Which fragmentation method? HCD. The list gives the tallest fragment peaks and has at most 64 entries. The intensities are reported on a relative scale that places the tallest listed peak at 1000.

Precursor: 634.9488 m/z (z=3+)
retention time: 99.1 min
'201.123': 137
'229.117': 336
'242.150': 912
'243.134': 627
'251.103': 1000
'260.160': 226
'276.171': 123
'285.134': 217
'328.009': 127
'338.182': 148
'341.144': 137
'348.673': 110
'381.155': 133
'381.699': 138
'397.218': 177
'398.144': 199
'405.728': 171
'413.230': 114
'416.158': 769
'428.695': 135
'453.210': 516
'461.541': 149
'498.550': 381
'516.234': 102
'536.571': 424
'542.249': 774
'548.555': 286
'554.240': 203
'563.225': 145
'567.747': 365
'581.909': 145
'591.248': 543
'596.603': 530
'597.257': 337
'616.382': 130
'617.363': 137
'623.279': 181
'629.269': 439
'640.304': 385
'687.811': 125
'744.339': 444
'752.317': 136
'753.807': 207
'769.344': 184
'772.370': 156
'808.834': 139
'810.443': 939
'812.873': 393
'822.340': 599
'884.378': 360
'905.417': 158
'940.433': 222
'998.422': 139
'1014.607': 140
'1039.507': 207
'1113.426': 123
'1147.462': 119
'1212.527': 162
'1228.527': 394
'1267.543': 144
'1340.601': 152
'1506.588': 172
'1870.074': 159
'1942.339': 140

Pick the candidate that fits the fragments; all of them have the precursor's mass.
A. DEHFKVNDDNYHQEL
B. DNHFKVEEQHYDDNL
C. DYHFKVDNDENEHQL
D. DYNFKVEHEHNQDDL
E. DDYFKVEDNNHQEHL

C
Per candidate, the matched b and y ions number 2 for A, 0 for B, 19 for C, 1 for D and 0 for E.

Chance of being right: 99%
Fragment annotation: 242.150 -> y2-H2O | 243.134 -> y2-NH3 | 251.103 -> a2 | 260.160 -> y2 | 276.171 -> int FK | 285.134 -> int HF | 397.218 -> y3 | 398.144 -> b3-H2O | 413.230 -> int HFK | 416.158 -> b3 | 453.210 -> b7^2 | 542.249 -> y13^3 | 563.225 -> b4 | 567.747 -> b9^2 | 596.603 -> y14^3 | 623.279 -> y5-NH3 | 629.269 -> p-NH3^3 | 640.304 -> y5 | 744.339 -> y12^2 | 752.317 -> y6-NH3 | 753.807 -> b12^2 | 769.344 -> y6 | 772.370 -> b6-H2O | 812.873 -> y13^2 | 822.340 -> b13^2 | 884.378 -> y7 | 905.417 -> b7 | 998.422 -> y8 | 1113.426 -> y9 | 1212.527 -> y10 | 1340.601 -> y11 | 1506.588 -> b12